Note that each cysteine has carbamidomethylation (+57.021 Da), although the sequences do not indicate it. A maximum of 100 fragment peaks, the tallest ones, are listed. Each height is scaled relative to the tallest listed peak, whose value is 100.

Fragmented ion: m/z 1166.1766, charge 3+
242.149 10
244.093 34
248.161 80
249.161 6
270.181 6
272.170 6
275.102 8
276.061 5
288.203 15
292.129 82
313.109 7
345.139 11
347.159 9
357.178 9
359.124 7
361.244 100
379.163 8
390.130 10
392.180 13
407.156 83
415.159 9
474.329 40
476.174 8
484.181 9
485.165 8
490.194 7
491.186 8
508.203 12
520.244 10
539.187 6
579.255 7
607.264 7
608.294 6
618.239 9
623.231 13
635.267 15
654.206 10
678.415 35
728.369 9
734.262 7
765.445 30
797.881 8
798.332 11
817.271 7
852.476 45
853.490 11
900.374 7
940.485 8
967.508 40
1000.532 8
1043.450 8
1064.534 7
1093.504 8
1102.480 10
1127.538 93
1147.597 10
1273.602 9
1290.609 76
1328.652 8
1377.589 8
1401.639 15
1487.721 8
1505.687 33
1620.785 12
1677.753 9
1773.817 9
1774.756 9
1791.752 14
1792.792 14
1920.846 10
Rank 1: DIYQDYTQDSFSIQDGN(deam)SQYCDSSGFILTK [75%]; alternatively DIYQDYTQDSFSIQDGNSQYCDSSGFILTK isolated at M+1 [15%]
Organism: Homo sapiens; Measured neutral mass: 3495.508 Da
Peak annotations for the first candidate: 361.244 (y3), 1127.538 (y10), 407.156 (YQD internal), 292.129 (YQ internal), 248.161 (y2), 1290.609 (y11), 852.476 (y8), 967.508 (y9), 474.329 (y4), 678.415 (y6), 244.093 (QD internal), 1505.687 (y13), 765.445 (y7), 1401.639 (y12-NH3), 635.267 (b5), 1792.792 (y16), 392.180 (b3), 508.203 (QDYT internal), 798.332 (b6), 345.139 (TQD internal), 242.149 (IQ internal), 520.244 (b4), 1920.846 (y17), 1774.756 (y16-H2O), 1677.753 (y15), 1273.602 (y11-NH3), 357.178 (IQD internal), 618.239 (b5-NH3), 379.163 (SQY internal)

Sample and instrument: Taxonomy: Homo sapiens. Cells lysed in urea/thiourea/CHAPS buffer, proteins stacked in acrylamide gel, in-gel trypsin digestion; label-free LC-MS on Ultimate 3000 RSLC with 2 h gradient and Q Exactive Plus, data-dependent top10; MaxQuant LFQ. Sample conditions: strain: VM-CUB-1; material: cultured cells; genotype: empty vector control; health: urothelial carcinoma; medium: DMEM GlutaMAX with 10% fetal calf serum. Enzyme used for proteolysis: trypsin. Frag. method: HCD.